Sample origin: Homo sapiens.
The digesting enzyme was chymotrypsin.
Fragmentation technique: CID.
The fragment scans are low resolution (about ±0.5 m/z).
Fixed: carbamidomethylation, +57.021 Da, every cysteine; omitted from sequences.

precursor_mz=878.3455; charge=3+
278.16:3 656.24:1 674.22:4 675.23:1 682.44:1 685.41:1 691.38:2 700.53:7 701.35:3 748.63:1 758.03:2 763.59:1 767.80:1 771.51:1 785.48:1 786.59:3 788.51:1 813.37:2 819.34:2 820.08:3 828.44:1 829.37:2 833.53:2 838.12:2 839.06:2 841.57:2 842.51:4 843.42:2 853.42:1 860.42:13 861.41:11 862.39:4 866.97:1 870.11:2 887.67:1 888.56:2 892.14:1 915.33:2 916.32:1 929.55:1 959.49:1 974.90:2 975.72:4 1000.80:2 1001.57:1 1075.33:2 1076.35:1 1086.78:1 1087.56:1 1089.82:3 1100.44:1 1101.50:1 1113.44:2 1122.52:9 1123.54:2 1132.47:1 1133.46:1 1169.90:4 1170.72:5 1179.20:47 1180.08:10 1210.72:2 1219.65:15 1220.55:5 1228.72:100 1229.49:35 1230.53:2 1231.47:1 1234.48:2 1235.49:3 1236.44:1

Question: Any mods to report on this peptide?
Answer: The answer is no.

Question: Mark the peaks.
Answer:
mz,ion
278.16,y2 +VC
860.42,y8
674.22,b5
700.53,b13++
758.03,b14++ +D
842.51,y8-H2O
675.23,b5 iso1
843.42,y8-H2O iso1

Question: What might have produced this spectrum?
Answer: HCECSPGSCGPGLDCVPEGDALVC (confidence 99%)

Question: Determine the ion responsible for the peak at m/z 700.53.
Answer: Identity of m/z 700.53: b13++ - the first 13 residues (HCECSPGSCGPGL), charge 2+.